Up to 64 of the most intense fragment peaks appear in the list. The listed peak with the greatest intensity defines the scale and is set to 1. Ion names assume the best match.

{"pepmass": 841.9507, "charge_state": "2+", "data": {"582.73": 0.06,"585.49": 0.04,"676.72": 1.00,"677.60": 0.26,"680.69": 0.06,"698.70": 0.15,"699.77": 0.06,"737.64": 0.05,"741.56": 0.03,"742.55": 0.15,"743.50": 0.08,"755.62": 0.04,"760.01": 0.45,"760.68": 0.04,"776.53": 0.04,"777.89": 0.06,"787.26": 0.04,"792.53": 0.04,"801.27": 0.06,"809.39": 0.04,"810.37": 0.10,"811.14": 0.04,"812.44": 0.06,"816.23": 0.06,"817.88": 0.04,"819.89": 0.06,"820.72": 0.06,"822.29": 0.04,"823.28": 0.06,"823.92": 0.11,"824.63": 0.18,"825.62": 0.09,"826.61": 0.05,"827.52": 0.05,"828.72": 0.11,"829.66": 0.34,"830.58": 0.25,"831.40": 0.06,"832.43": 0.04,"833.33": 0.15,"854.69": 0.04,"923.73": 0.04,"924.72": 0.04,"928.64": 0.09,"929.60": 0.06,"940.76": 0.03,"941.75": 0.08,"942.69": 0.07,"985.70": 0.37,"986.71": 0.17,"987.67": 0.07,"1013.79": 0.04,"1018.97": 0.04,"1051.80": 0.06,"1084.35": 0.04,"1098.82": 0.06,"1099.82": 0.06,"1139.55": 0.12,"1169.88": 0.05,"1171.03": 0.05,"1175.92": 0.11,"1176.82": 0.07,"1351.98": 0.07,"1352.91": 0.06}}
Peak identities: 742.55 [y8]; 829.66 [y9]; 928.64 [y10]; 985.70 [y11]; 1098.82 [y12]; 1169.88 [y13]; 585.49 [b6]; 698.70 [b7]; 755.62 [b8]; 854.69 [b9]; 941.75 [b10]; 737.64 [b8-H2O]; 923.73 [b10-H2O]; 833.33 [p-H2O²⁺]; 699.77 [b7 isotope]; 743.50 [y8 isotope]; 929.60 [y10 isotope]; 986.71 [y11 isotope]
Likeliest peptide: VLETAAIGVSPTGGGPEK
Estimated confidence: 90%
Other possibilities: n/a
Modified residues: none
Calculated monoisotopic mass: 1681.8887 Da
Error: -1.1 ppm
Intensity explained: 31%
Backbone bonds with an ion: 6 of 17
Precursor neutral mass: 1681.887 Da

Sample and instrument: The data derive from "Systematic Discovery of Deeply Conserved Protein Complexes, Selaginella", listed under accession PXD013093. Organism(s): Selaginella moellendorffii. Experimental condition: run type: fraction series; material: green tissue; extract: native protein extract, size exclusion chromatography; fraction: SEC fraction 20. Enzyme used for proteolysis: trypsin. The data come from Orbitrap Fusion Lumos. Fragments were measured at unit resolution, so match them within 0.5 m/z.